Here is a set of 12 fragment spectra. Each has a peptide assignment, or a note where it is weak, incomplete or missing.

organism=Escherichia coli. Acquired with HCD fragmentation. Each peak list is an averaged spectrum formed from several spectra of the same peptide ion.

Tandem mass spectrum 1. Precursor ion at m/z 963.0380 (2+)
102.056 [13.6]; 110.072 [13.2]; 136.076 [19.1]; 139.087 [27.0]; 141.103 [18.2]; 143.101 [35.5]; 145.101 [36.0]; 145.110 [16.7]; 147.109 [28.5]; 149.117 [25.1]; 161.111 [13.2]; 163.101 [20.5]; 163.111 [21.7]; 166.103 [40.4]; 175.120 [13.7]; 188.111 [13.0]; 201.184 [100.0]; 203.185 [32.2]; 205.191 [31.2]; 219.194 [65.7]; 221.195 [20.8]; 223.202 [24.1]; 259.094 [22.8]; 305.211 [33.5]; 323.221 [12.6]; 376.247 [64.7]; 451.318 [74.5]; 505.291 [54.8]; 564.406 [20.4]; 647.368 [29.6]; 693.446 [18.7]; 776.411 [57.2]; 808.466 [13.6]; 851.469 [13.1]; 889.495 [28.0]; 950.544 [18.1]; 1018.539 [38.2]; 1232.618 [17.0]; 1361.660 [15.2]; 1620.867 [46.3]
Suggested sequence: (+304.21)-AEAAELEVDELK(+304.21)
Estimated confidence: almost certain, 99%
Elemental formula: C70[13C]14H141N19[15N]2O29
Bond coverage: 10 of 11
Assigned peaks: y1+ (451.32), b1+ (376.25), b5+ (776.41), b2+ (505.29), b7+ (1018.54), tag ion (305.21), b4+ (647.37), b6+ (889.50), y2+ (564.41), y3+ (693.45), b9+ (1232.62), b10+ (1361.66), imm E (102.06), y4+ (808.47)

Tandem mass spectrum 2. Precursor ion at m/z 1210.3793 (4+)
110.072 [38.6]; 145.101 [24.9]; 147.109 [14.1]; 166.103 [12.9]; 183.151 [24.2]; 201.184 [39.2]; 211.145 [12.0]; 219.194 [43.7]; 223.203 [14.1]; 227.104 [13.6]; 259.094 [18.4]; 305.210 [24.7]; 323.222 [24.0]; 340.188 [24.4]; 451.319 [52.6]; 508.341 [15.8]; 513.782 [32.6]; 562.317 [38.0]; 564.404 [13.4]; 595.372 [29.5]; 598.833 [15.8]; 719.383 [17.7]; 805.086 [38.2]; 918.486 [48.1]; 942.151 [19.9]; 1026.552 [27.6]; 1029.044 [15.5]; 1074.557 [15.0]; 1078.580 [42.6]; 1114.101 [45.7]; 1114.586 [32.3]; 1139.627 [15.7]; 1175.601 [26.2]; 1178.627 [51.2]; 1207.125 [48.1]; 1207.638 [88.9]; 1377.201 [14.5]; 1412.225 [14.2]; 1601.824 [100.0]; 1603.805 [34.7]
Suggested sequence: (+304.21)-AADHVIDIGPGAGVHGGEVVAEGPLEAIMAVPESLTGQYMSGK(+304.21)
Estimated confidence: highly likely, 90%
Elemental formula: C198[13C]14H341N55[15N]2O67S2
Bond coverage: 16 of 42
Assigned peaks: y12+ (1601.82), b23++ iso1 (1207.64), y1+ (451.32), b22++ (1178.63), b23++ (1207.13), b21++ (1114.10), b20++ (1078.58), imm H (110.07), b23+++ (805.09), b3+ (562.32), b7++ (513.78), b21++ iso1 (1114.59), y3+ (595.37), b7+ (1026.55), y8+ (1175.60), tag ion (305.21), PLE internal (340.19), PL-CO internal (183.15), b20+++ (719.38), y2+ (508.34), b9++ (598.83), b8+ (1139.63), b19++ (1029.04), y7+ (1074.56), b27++ (1412.23), PE internal (227.10), PL internal (211.15)

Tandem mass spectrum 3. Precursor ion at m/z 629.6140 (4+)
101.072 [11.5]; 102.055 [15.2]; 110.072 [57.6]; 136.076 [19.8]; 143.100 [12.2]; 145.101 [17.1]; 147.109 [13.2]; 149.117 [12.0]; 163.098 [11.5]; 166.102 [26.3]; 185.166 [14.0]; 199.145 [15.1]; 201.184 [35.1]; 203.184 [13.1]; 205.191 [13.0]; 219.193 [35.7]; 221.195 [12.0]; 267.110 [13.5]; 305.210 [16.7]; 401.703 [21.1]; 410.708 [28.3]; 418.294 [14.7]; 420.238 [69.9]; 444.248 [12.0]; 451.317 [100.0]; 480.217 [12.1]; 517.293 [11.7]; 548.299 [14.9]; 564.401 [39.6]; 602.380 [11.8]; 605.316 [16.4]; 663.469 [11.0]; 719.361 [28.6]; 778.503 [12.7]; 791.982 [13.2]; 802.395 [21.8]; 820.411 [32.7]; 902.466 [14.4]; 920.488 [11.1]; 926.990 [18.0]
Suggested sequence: (+304.21)-DQGNTIVVIEHNLDVIK(+304.21)
Estimated confidence: almost certain, 99%
Elemental formula: C97[13C]14H187N29[15N]2O34
Bond coverage: 10 of 16
Assigned peaks: y1+ (451.32), b1+ (420.24), imm H (110.07), y2+ (564.40), b5+ (820.41), b4+ (719.36), b5-H2O+ (802.40), b14++ (926.99), tag ion (305.21), b3+ (605.32), imm E (102.06), VV internal (199.15), b2+ (548.30), EH internal (267.11), y11++ (791.98), y4+ (778.50), HNLD internal (480.22), imm Q (101.07), y3+ (663.47)

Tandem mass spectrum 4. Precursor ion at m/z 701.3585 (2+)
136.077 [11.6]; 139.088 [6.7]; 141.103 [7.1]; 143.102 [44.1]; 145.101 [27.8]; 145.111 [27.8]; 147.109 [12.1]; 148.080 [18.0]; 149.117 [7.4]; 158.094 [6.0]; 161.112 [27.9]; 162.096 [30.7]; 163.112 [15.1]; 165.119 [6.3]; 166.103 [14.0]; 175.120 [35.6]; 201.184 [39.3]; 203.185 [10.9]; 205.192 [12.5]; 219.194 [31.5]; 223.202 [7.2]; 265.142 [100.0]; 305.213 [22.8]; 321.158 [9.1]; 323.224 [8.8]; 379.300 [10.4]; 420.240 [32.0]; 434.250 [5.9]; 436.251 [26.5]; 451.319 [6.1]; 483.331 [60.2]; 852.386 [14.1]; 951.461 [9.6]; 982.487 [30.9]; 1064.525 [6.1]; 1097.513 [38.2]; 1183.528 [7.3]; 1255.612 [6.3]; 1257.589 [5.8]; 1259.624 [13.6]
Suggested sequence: (+304.21)-DSC(+57.02)GQVLYR
Estimated confidence: almost certain, 99%
Elemental formula: C52[13C]7H96N17[15N]O19S
Bond coverage: 5 of 8
Assigned peaks: y1+ (175.12), b1+ (420.24), y8+ (982.49), tag ion (305.21), b5+ (852.39), imm Y (136.08), b6+ (951.46), y2-NH3+ (321.16), b7+ (1064.53), y1-NH3+ (158.09), y3-NH3+ (434.25)

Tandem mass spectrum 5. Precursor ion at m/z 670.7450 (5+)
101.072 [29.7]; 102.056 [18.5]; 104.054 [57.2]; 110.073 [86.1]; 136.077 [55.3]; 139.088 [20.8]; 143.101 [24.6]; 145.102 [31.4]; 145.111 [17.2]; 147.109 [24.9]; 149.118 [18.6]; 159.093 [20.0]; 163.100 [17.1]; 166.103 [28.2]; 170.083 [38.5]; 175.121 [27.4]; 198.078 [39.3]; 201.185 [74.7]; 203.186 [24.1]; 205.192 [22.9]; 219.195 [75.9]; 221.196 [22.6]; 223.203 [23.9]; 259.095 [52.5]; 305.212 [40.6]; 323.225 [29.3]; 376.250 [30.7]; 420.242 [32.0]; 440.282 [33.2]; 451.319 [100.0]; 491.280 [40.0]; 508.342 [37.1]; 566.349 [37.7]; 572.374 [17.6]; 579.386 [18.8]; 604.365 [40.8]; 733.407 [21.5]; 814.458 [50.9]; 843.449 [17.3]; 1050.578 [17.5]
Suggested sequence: (+304.21)-DALMQEYDDK(+304.21)WHQDGLVMDK(+304.21)
Estimated confidence: highly likely, 90%
Elemental formula: C126[13C]21H229N36[15N]3O45S2
Bond coverage: 5 of 19
Assigned peaks: y1+ (451.32), imm H (110.07), imm M (104.05), imm Y (136.08), b3+ (604.37), tag ion (305.21), b2+ (491.28), y2+ (566.35), b1+ (420.24), imm Q (101.07), imm W (159.09), imm E (102.06)

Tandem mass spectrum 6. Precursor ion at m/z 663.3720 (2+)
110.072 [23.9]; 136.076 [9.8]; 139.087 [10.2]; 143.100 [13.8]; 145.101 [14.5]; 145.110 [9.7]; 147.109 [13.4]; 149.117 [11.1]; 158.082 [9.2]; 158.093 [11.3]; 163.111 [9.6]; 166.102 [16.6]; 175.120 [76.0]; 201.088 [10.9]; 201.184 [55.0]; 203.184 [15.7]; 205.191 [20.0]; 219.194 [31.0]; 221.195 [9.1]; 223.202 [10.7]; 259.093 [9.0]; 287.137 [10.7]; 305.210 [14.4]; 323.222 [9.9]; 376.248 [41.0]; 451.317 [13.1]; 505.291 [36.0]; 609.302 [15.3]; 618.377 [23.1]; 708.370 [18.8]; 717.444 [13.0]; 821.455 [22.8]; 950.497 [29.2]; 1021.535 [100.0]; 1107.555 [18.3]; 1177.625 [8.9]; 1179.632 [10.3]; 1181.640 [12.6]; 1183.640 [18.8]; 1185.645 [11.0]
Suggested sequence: (+304.21)-AEIVASFER
Estimated confidence: almost certain, 99%
Elemental formula: C52[13C]7H96N15[15N]O18
Bond coverage: 5 of 8
Assigned peaks: y1+ (175.12), b1+ (376.25), b2+ (505.29), y8+ (950.50), b3+ (618.38), y7+ (821.46), y6+ (708.37), y5+ (609.30), tag ion (305.21), b4+ (717.44), y1-NH3+ (158.09), y2-NH3+ (287.14)

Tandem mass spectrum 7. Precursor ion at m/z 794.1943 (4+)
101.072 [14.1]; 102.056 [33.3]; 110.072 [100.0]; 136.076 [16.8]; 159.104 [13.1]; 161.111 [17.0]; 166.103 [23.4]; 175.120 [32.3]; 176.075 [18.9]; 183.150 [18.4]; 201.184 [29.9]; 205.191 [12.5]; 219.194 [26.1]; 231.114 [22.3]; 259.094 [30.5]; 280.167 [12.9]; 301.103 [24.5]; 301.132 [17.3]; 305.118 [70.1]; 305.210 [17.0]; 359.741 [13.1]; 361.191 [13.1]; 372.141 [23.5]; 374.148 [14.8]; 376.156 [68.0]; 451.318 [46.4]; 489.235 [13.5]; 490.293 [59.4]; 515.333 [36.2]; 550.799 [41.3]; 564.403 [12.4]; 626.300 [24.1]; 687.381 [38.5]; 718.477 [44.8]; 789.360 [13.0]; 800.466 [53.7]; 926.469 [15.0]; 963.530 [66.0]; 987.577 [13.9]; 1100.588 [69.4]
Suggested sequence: (+304.21)-GQPISVTPPNFVELEIVDTDPGLK(+304.21)
Estimated confidence: about even, 60%
Assigned peaks: b2+ (490.29), y1+ (451.32), y4+ (718.48), y10-NH3++ (687.38), imm E (102.06), tag ion (305.21), imm Q (101.07), b7+ (987.58), y4++ (359.74), y2+ (564.40)

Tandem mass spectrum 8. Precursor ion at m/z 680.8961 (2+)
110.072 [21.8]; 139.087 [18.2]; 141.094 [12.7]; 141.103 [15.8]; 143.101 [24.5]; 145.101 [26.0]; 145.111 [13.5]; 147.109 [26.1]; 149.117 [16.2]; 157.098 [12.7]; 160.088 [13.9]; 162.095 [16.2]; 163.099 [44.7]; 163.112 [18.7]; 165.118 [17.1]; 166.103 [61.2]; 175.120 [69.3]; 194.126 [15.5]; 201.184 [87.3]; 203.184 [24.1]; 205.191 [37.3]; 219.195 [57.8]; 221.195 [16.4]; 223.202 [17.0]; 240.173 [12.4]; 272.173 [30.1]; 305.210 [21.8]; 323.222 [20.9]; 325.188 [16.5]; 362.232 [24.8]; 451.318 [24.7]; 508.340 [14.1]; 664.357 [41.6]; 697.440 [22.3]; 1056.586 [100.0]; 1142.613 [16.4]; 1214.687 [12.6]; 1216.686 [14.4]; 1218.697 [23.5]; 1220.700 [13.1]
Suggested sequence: (+304.21)-GSTNPINVVR
Estimated confidence: highly likely, 90%
Elemental formula: C51[13C]7H101N18[15N]O18
Bond coverage: 3 of 9
Assigned peaks: y1+ (175.12), b4+ (664.36), b1+ (362.23), y6+ (697.44), tag ion (305.21)

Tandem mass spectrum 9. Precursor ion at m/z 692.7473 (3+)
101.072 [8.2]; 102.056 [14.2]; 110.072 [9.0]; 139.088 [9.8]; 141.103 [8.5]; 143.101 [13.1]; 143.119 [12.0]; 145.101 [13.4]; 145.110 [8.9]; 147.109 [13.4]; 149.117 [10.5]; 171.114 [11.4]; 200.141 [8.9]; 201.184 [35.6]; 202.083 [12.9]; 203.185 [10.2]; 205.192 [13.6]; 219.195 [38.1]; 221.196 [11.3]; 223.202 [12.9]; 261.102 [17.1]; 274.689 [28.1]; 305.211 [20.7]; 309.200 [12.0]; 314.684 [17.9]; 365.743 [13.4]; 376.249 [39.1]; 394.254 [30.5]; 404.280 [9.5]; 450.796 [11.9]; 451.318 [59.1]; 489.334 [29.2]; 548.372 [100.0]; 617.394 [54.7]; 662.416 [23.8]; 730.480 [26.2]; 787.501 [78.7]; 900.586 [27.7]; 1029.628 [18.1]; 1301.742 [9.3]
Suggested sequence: (+304.21)-ALQLGIEASNINPK(+304.21)
Estimated confidence: almost certain, 99%
Elemental formula: C78[13C]14H158N24[15N]2O27
Bond coverage: 11 of 13
Assigned peaks: y2+ (548.37), b5+ (787.50), y1+ (451.32), b3+ (617.39), b1+ (376.25), b2+ (489.33), y2++ (274.69), b6+ (900.59), b4+ (730.48), y3+ (662.42), tag ion (305.21), b7+ (1029.63), imm E (102.06), SN internal (202.08), LG-CO internal (143.12), LG internal (171.11), b10+ (1301.74), imm Q (101.07)

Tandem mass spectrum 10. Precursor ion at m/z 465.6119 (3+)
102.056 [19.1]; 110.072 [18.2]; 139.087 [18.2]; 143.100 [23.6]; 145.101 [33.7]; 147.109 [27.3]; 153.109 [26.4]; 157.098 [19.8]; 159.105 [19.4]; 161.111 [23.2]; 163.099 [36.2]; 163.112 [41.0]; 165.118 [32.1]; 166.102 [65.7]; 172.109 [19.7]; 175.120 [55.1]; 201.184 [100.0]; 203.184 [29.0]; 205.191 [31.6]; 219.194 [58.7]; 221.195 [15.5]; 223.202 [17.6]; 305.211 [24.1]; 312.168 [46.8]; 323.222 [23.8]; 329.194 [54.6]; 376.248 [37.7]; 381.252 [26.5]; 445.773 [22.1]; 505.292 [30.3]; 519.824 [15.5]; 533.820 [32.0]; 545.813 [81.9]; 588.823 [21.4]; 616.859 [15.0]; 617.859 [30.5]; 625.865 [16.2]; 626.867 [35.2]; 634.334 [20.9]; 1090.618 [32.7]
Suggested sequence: (+304.21)-AEEK(+304.21)PGR
Estimated confidence: almost certain, 99%
Elemental formula: C46[13C]14H103N17[15N]2O18
Bond coverage: 5 of 6
Assigned peaks: y1+ (175.12), y3+ (329.19), y3-NH3+ (312.17), b1+ (376.25), b4++ (533.82), b2+ (505.29), y4++ (381.25), tag ion (305.21), y5++ (445.77), b3+ (634.33), imm E (102.06)

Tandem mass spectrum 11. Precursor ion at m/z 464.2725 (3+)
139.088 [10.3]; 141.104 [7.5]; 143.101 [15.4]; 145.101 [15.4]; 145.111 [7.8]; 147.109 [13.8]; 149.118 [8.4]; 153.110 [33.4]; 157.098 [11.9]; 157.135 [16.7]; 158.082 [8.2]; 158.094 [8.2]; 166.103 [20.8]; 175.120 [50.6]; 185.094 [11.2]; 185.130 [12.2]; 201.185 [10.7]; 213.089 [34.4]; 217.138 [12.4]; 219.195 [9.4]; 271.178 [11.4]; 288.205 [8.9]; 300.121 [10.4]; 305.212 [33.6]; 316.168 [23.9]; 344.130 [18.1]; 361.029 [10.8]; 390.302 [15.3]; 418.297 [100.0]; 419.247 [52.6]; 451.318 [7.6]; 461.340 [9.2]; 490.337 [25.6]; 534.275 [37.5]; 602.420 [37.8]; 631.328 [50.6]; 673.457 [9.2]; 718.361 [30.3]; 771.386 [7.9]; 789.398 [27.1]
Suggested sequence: (+304.21)-IALASPDMIR
Estimated confidence: almost certain, 99%
Elemental formula: C54[13C]7H107N16[15N]O17S
Bond coverage: 8 of 9
Assigned peaks: b1+ (418.30), y3+ (419.25), y5+ (631.33), y1+ (175.12), b3+ (602.42), y4+ (534.28), PD internal (213.09), tag ion (305.21), y6+ (718.36), y7+ (789.40), y5++ (316.17), PDM internal (344.13), AL-CO internal (157.14), a1+ (390.30), AL internal (185.13), SP-CO internal (157.10), y2-NH3+ (271.18), SP internal (185.09), SPD internal (300.12), a2+ (461.34), b4+ (673.46), y2+ (288.21), y1-NH3+ (158.09), y7-H2O+ (771.39)

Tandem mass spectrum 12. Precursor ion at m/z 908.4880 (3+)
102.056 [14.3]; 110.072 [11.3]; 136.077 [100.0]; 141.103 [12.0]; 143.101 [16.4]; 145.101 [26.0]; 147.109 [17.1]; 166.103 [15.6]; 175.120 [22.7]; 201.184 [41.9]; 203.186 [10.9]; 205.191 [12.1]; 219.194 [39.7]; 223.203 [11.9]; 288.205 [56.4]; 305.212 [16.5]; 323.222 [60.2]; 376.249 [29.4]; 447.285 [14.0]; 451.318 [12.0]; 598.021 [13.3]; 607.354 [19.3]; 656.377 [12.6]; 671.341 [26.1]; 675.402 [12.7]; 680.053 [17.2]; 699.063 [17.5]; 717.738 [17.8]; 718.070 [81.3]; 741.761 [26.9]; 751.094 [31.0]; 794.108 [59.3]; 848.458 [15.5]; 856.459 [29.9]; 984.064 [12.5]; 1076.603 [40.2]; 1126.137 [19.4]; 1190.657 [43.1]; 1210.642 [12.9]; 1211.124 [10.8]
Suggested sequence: (+304.21)-AALDAGATEAEMK(+304.21)PIQDDIR
Estimated confidence: highly likely, 90%
Elemental formula: C102[13C]14H195N31[15N]2O39S
Bond coverage: 6 of 19
Assigned peaks: y2+ (288.21), y7+ (856.46), b1+ (376.25), y1+ (175.12), tag ion (305.21), imm E (102.06), b2+ (447.29), b4+ (675.40)